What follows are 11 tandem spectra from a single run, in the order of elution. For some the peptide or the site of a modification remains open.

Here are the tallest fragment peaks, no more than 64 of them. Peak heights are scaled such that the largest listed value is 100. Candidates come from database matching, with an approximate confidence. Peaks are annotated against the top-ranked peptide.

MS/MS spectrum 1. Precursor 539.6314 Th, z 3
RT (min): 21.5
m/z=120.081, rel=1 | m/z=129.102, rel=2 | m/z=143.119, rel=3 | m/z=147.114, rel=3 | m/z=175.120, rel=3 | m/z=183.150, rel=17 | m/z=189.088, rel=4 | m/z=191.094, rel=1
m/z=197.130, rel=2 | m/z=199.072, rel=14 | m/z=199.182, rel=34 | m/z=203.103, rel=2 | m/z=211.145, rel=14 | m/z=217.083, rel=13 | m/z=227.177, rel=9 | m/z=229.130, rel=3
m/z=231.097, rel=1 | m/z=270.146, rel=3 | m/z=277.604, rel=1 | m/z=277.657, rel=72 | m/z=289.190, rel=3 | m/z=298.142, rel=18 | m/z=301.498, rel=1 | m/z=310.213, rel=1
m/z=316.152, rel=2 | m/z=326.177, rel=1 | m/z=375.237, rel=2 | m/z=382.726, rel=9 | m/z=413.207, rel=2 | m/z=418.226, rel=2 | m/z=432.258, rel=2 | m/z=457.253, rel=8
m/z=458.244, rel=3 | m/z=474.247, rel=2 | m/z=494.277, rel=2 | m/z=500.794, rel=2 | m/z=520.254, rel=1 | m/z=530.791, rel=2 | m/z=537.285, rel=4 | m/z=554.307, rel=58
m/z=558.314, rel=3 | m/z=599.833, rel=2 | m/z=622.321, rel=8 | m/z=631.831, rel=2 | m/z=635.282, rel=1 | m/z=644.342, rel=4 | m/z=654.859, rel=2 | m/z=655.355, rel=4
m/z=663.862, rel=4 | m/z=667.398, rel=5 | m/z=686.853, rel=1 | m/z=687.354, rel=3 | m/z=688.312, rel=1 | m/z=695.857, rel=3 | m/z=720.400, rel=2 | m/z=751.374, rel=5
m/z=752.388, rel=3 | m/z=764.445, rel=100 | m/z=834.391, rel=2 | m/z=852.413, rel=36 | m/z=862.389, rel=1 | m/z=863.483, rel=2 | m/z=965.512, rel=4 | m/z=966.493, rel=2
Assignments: 175.120 is y1 +R, 375.237 is y3 +IS, 644.342 is y6 +PGD, 500.794 is y9++ +LTK[Methyl], 558.314 is y10++ +D, 631.831 is y11++ +M[Oxidation], 695.857 is y12++ +Q, 752.388 is y13++ +L, 227.177 is b2 +LL, 663.862 is y12-CH4SO++, 686.853 is y12-H2O++, 687.354 is y12-NH3++, 720.400 is y13-CH4SO++, 199.182 is a2
Shortlist:
- LLQM[Oxidation]DLTK[Methyl]PGDISR [35%]

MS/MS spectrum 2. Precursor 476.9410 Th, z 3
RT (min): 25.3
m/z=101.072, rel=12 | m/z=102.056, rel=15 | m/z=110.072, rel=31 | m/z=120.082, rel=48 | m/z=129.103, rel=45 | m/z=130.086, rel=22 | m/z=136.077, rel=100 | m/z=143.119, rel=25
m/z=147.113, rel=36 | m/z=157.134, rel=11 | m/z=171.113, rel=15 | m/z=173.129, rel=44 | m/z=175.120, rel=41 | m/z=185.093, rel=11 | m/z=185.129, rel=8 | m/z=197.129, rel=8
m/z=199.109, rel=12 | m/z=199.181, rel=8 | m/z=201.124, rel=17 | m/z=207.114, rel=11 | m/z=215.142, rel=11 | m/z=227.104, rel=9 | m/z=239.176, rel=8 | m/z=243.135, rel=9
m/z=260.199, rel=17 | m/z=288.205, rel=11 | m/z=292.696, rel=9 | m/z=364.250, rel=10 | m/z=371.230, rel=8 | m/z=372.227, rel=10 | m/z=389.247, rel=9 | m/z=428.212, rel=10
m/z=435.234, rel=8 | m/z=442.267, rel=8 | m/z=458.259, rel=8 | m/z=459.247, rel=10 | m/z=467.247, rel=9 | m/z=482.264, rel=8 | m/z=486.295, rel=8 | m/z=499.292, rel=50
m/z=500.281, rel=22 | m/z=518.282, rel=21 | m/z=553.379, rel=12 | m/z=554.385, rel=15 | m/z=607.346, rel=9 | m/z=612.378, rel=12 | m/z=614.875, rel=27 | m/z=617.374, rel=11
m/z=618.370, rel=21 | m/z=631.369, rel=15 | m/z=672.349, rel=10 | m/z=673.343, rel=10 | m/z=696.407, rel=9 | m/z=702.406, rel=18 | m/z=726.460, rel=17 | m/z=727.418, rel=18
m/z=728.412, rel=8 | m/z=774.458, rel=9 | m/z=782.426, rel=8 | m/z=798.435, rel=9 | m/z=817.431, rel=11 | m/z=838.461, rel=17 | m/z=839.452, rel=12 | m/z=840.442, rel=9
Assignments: 147.113 is y1 +K, 260.199 is y2 +L, 389.247 is y3 +E, 518.282 is y4 +E, 631.369 is y5 +L, 702.406 is y6 +A, 817.431 is y7 +D, 499.292 is b4, 612.378 is b5 +I, 798.435 is b7 +DA, 129.103 is y1-H2O, 130.086 is y1-NH3, 371.230 is y3-H2O, 500.281 is y4-H2O, 239.176 is b2-NH3, 482.264 is b4-NH3, 102.056 is immonium E
Shortlist:
- VK[Dimethyl]ENIDALEELK [85%]
Bonds covered: 8 of 11 | Residues the ladder does not order: V1-N4

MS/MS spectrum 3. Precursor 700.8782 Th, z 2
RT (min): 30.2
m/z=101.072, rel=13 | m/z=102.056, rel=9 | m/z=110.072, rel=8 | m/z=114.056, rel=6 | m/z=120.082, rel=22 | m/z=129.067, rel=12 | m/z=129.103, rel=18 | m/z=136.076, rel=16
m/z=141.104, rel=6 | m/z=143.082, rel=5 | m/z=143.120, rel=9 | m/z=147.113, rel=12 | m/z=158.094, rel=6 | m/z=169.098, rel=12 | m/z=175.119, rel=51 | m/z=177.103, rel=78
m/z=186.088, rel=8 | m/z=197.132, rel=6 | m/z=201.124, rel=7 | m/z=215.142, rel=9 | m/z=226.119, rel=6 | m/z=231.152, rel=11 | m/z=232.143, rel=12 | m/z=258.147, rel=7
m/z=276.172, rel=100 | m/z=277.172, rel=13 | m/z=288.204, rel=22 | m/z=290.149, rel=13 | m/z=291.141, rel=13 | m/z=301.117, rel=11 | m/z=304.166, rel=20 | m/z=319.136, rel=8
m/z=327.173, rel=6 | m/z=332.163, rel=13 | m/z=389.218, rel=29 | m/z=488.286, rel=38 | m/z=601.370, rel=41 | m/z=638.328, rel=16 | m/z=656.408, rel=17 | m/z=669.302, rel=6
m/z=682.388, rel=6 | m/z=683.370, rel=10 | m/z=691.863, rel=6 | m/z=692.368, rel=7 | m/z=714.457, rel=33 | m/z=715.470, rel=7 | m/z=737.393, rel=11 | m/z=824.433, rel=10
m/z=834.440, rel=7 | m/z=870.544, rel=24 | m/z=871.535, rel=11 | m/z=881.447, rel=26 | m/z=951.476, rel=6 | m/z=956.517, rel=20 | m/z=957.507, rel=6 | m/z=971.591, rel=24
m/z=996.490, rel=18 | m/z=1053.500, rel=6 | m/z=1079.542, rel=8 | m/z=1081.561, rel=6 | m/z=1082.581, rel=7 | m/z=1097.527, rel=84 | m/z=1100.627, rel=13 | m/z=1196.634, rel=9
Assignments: 175.119 is y1 +R, 290.149 is y2 +D, 389.218 is y3 +V, 488.286 is y4 +V, 601.370 is y5 +L, 714.457 is y6 +L, 870.544 is y7 +K[Formyl], 971.591 is y8 +T, 1100.627 is y9 +E, 129.067 is b2 +AG, 186.088 is b3 +G, 301.117 is b4 +D, 101.072 is a2, 158.094 is a3, 691.863 is prec-H2O++, 692.368 is prec-NH3++, 102.056 is immonium E
Shortlist:
- AGGDETK[Formyl]LLVVDR [90%]
Bonds covered: 11 of 12 | Residues the ladder does not order: A1-G2

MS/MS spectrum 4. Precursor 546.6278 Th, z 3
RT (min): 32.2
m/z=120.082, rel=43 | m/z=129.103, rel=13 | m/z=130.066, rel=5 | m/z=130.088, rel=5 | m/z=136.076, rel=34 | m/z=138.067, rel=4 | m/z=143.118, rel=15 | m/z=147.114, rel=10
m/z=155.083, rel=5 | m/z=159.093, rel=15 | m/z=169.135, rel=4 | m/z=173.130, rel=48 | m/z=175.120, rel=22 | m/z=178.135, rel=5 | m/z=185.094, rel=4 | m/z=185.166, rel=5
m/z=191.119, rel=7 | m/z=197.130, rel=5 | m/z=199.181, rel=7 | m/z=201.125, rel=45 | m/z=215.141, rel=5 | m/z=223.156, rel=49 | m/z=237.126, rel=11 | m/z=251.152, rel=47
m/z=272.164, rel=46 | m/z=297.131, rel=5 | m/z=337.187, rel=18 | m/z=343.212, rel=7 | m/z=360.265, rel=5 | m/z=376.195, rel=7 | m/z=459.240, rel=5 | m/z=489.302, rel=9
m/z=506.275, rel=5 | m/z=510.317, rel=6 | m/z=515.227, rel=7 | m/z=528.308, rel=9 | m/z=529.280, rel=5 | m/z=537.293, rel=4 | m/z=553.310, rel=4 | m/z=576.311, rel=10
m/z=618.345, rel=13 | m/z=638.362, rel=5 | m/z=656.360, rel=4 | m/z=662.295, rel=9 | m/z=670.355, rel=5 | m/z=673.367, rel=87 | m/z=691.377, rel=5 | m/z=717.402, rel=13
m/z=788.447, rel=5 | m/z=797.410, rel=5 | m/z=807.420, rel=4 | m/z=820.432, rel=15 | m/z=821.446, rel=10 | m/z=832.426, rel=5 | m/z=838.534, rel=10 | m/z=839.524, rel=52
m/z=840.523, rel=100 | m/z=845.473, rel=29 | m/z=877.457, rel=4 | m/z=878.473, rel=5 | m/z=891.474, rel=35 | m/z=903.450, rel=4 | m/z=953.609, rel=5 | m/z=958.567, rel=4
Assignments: 147.114 is y1 +K, 360.265 is y3 +AK[Methyl], 489.302 is y4 +E, 618.345 is y5 +E, 717.402 is y6 +V, 788.447 is y7 +A, 845.473 is y8 +G, 958.567 is y9 +L, 553.310 is y10++ +F, 670.355 is y12++ +SM[Oxidation], 129.103 is y1-H2O, 130.088 is y1-NH3, 515.227 is b5-H2O, 662.295 is b6-H2O, 903.450 is b9-H2O, 120.082 is immonium F
Shortlist:
- QAVSM[Oxidation]FLGAVEEAK[Methyl]K [80%]
- QAVSM[Oxidation]FLGAVEE[Methyl]AKK [5%]
Positional isomers that this scan does not fully resolve.

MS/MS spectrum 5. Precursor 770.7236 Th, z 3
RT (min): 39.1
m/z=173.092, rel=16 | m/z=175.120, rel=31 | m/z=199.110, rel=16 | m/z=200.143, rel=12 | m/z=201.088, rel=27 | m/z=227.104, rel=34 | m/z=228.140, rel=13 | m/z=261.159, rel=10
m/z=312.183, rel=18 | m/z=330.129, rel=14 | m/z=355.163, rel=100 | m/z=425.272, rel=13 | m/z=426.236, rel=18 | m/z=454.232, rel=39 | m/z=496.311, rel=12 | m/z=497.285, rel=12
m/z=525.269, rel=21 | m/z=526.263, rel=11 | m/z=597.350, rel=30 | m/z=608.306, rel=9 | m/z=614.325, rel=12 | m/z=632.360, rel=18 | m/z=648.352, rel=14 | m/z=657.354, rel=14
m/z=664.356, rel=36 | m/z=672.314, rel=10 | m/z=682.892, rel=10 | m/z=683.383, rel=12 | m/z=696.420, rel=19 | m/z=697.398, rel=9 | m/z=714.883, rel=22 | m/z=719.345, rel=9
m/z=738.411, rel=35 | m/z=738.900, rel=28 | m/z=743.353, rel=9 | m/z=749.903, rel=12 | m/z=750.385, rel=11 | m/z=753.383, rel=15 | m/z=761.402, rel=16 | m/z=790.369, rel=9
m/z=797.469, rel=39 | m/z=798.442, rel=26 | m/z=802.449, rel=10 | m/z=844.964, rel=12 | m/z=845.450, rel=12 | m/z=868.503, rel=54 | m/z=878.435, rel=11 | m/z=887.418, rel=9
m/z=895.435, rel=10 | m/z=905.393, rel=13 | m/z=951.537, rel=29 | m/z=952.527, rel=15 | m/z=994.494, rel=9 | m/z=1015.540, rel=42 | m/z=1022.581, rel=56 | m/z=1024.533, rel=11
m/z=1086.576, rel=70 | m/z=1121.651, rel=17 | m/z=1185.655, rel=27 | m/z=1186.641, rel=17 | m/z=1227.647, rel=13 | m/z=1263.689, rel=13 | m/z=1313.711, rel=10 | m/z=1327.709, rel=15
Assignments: 175.120 is y1 +R, 1327.709 is y12, 664.356 is y12++, 714.883 is y13++ +T, 844.964 is y15++ +FL, 201.088 is b2 +AE, 330.129 is b3 +E, 632.360 is y12-CH4SO++, 173.092 is a2
Shortlist:
- AEEYEFLTPVEEAPK[Methyl]GM[Oxidation]LAR [30%]

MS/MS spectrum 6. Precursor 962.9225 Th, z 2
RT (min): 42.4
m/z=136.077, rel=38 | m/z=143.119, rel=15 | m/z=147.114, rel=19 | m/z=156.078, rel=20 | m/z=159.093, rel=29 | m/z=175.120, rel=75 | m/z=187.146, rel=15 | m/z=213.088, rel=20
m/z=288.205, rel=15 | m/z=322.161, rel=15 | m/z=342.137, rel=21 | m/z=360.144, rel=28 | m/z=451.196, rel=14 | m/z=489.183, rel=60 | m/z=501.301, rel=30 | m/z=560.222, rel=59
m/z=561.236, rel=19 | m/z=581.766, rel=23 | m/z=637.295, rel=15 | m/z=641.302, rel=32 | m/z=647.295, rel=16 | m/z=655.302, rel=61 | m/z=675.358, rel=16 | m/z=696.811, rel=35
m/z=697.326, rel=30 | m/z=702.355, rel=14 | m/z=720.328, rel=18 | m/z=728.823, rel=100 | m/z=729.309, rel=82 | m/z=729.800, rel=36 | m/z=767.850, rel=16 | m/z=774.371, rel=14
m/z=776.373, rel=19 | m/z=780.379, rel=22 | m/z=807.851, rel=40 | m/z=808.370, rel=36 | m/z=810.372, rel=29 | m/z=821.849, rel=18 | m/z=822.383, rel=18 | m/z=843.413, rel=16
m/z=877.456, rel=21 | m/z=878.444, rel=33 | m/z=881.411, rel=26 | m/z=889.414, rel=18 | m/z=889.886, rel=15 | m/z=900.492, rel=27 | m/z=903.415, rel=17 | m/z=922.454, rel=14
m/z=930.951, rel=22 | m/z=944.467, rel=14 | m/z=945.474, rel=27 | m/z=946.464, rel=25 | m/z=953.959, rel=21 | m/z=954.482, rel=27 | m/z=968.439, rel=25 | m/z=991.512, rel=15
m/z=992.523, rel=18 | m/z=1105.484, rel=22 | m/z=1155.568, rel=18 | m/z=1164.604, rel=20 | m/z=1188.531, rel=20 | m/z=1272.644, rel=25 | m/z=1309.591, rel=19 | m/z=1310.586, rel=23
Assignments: 360.144 is b3 +[Formyl]-TTE, 489.183 is b4 +E, 560.222 is b5 +A, 810.372 is b7 +LH, 881.411 is b8 +A, 968.439 is b9 +S, 1105.484 is b10 +H, 581.766 is b11++ +G, 1309.591 is b12 +F, 655.302 is b12++, 728.823 is b13++ +M[Oxidation], 821.849 is b14++ +W, 451.196 is y3-H2O, 1188.531 is y10-CH4SO, 213.088 is b2-H2O, 342.137 is b3-H2O, 136.077 is immonium Y, 159.093 is immonium W, 1310.586 is b12 13C
Shortlist:
- [Formyl]-TTEEALHASHGFM[Oxidation]WYT [90%]
Bonds covered: 11 of 15 | Residues the ladder does not order: T1-E3, L6-H7, Y15-T16

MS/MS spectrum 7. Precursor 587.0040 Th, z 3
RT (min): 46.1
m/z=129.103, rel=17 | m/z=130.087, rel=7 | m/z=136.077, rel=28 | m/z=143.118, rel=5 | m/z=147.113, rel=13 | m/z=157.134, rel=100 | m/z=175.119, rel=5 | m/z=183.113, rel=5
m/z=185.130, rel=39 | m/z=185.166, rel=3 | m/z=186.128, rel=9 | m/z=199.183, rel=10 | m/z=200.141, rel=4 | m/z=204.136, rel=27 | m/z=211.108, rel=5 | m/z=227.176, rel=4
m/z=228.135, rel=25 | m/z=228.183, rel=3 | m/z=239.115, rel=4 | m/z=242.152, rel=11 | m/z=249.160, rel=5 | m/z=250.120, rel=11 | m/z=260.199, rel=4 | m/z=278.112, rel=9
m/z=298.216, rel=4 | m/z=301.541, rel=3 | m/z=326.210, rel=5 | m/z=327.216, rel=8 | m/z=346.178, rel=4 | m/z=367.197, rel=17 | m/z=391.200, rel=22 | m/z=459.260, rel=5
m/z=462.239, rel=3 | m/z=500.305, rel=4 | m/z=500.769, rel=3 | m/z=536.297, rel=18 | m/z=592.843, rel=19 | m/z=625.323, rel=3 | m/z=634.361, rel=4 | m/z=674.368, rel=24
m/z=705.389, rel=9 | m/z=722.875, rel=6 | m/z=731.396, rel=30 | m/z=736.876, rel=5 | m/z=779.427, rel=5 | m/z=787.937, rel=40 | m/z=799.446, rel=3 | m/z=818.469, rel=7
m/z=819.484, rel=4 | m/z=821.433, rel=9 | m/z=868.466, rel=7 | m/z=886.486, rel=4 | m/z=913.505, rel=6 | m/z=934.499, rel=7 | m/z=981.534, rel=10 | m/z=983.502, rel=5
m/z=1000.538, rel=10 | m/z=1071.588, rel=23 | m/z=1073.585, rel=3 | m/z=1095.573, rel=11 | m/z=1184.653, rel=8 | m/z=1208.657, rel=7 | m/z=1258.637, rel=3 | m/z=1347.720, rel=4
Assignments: 147.113 is y1 +K, 204.136 is y2 +G, 367.197 is y3 +Y, 913.505 is y7, 1000.538 is y8 +S, 500.769 is y8++, 1071.588 is y9 +A, 536.297 is y9++, 1184.653 is y10 +I, 592.843 is y10++, 1347.720 is y11 +Y, 674.368 is y11++, 731.396 is y12++ +N, 787.937 is y13++ +L, 185.130 is b2 +AI, 298.216 is b3 +L, 129.103 is y1-H2O, 130.087 is y1-NH3, 983.502 is y8-NH3, 722.875 is y12-NH3++, 779.427 is y13-NH3++, 157.134 is a2, 199.183 is internal IL-CO, 200.141 is internal LN-CO, 227.176 is internal IL, 228.135 is internal LN, 250.120 is internal NY-CO, 278.112 is internal NY, 391.200 is internal LNY, 462.239 is internal NYIA, 136.077 is immonium Y
Shortlist:
- AILNYIASK[Dimethyl]YNLYGK [85%]
Bonds covered: 10 of 14 | Residues the ladder does not order: A1-I2, K9-L12

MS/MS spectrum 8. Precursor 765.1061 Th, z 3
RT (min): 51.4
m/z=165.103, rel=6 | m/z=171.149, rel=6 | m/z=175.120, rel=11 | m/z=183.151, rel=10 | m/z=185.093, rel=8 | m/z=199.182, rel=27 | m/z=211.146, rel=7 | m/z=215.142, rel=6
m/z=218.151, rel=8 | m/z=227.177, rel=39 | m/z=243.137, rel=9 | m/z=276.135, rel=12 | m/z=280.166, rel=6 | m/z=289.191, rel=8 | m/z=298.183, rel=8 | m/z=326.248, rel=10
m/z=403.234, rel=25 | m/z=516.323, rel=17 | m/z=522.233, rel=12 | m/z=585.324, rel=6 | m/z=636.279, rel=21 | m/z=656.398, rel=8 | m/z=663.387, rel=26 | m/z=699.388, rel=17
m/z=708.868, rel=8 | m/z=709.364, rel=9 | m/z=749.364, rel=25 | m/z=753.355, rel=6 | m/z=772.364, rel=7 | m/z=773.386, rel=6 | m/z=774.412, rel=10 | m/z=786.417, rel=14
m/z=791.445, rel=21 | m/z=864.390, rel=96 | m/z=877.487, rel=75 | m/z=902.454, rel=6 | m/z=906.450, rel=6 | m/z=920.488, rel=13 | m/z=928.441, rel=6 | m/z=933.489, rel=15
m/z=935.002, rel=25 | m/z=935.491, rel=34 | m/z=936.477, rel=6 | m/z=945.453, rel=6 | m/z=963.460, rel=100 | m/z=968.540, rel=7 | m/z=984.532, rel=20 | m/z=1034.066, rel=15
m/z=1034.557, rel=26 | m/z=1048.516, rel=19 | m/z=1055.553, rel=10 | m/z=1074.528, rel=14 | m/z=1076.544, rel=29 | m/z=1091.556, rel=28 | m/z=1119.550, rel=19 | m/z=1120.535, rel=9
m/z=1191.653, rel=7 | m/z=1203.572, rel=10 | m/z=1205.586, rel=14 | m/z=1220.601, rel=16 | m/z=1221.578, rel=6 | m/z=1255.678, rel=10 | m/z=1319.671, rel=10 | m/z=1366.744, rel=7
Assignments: 175.120 is y1 +R, 656.398 is y11++, 877.487 is y15++, 935.002 is y16++ +D, 984.532 is y17++ +V, 1034.066 is y18++ +V, 227.177 is b2 +LL, 326.248 is b3 +V, 199.182 is a2
Shortlist:
- LLVVDPETDEQLQK[Methyl]LGVQVR [25%]
- LLVVDPETDE[Methyl]QLQKLGVQVR [10%]
Positional isomers that this scan does not fully resolve.

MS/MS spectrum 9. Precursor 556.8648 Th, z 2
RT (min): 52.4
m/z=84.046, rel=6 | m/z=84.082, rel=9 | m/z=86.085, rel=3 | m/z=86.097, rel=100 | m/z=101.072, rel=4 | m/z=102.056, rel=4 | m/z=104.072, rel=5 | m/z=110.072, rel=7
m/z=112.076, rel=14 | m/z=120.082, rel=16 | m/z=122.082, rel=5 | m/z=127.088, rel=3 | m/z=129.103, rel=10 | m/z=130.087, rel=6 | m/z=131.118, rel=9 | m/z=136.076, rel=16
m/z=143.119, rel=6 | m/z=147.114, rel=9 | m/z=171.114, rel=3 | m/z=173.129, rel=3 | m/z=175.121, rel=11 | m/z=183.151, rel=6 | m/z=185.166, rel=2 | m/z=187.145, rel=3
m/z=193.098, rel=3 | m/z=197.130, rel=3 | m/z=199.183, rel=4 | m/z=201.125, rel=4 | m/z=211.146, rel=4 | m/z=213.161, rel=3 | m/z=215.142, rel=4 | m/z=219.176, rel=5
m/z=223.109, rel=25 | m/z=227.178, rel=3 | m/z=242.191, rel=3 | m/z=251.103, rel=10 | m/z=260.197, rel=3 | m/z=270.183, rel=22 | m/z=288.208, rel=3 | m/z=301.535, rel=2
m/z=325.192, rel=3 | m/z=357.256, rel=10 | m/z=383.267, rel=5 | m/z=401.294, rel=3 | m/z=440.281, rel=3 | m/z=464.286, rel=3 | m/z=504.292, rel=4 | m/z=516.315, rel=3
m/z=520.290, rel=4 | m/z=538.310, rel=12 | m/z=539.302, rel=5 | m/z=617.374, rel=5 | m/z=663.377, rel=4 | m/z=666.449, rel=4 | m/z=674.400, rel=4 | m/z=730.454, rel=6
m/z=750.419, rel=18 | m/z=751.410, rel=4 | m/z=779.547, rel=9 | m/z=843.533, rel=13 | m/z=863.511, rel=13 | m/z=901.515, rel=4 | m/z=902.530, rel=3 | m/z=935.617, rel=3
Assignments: 147.114 is y1 +K, 260.197 is y2 +L, 357.256 is y3 +P, 504.292 is y4 +M[Oxidation], 617.374 is y5 +L, 730.454 is y6 +L, 843.533 is y7 +L, 270.183 is b2 +LK[Formyl], 383.267 is b3 +L, 129.103 is y1-H2O, 130.087 is y1-NH3, 779.547 is y7-CH4SO, 242.191 is a2, 84.082 is immonium K-NH3, 86.097 is immonium L/I
Shortlist:
- LK[Formyl]LLLM[Oxidation]PLK [70%]
- [Formyl]-LKLLLM[Oxidation]PLK [20%]
Positional isomers that this scan does not fully resolve.

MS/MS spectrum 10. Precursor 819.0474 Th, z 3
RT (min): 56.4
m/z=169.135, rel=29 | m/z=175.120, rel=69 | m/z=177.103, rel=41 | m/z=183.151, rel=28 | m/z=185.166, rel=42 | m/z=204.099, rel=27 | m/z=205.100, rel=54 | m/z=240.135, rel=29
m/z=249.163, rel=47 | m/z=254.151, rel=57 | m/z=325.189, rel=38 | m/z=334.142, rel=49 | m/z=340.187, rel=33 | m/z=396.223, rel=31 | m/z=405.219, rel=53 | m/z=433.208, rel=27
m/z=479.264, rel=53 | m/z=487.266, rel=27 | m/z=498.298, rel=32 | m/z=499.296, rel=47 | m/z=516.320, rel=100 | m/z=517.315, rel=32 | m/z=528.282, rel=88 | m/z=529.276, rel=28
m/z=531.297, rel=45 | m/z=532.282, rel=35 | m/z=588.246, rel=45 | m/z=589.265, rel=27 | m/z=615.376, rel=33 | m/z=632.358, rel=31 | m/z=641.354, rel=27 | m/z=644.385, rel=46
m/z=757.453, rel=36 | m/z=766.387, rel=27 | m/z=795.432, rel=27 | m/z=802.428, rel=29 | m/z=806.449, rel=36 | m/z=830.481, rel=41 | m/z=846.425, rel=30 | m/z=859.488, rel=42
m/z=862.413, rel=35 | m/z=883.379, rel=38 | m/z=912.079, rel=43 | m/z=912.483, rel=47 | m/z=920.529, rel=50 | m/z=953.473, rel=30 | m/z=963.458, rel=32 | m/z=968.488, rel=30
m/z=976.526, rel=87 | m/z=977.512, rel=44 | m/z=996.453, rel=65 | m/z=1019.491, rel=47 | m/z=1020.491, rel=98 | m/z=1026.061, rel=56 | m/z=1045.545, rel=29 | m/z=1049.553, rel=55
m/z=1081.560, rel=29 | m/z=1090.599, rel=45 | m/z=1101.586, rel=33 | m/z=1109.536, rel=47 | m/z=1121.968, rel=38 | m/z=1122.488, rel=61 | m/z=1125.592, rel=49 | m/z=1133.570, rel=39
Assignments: 516.320 is y4, 766.387 is y6 +C[Trioxidation]V, 205.100 is b2 +GF, 334.142 is b3 +E, 433.208 is b4 +V, 532.282 is b5 +V, 499.296 is y4-NH3, 177.103 is a2, 405.219 is a4
Shortlist:
- GFEVVYM[Oxidation]TEPIDEYC[Trioxidation]VQQLK [30%]
- GFEVVYMTEP[Oxidation]IDEYC[Trioxidation]VQQLK [5%]
Positional isomers that this scan does not fully resolve.

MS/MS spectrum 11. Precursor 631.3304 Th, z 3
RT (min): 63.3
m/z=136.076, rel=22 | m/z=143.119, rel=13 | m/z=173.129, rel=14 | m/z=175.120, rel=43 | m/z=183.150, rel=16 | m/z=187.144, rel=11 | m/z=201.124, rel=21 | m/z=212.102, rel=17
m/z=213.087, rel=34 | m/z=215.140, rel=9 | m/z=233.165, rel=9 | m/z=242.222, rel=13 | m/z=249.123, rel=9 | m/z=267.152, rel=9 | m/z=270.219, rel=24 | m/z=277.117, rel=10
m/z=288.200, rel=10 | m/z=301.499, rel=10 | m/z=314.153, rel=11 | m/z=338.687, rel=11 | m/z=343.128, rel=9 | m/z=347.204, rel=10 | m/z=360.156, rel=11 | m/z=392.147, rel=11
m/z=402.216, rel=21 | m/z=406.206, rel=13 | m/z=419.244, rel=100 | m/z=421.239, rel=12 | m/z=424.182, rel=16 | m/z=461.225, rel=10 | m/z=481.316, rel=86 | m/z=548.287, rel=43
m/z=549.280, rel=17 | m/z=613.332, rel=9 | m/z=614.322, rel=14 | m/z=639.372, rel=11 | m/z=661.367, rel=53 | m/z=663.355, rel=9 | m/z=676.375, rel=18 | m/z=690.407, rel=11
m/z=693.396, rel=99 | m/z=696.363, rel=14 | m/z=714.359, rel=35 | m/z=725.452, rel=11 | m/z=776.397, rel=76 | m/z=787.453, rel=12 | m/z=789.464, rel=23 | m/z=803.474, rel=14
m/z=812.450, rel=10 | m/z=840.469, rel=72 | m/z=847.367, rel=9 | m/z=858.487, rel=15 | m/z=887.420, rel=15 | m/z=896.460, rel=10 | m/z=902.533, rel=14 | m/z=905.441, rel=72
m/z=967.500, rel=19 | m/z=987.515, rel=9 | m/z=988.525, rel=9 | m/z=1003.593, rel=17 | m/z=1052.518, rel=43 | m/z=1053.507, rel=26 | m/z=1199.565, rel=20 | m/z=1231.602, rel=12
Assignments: 175.120 is y1 +R, 419.244 is y3 +PF, 548.287 is y4 +E, 661.367 is y5 +L, 776.397 is y6 +D, 905.441 is y7 +E, 1052.518 is y8 +F, 1199.565 is y9 +F, 270.219 is b2 +K[Dimethyl]I, 481.316 is b4 +PN, 693.396 is b6 +PD, 347.204 is b6++, 840.469 is b7 +F, 1231.602 is b10 +FED, 402.216 is y3-NH3, 887.420 is y7-H2O, 676.375 is b6-NH3, 338.687 is b6-NH3++, 242.222 is a2, 212.102 is internal PN, 213.087 is internal PD, 360.156 is internal PDF, 392.147 is internal FED, 424.182 is internal PNPD
Shortlist:
- K[Dimethyl]IPNPDFFEDLEPFR [80%]
- [Dimethyl]-KIPNPDFFEDLEPFR [5%]
Positional isomers that this scan does not fully resolve.

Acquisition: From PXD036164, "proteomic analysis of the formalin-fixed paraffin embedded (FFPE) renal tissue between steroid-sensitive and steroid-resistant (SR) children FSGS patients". The sample was prepared from Homo sapiens. Enzymatic digestion was performed using trypsin. The mass spectrometer used was Q Exactive HF, with HCD as the fragmentation method.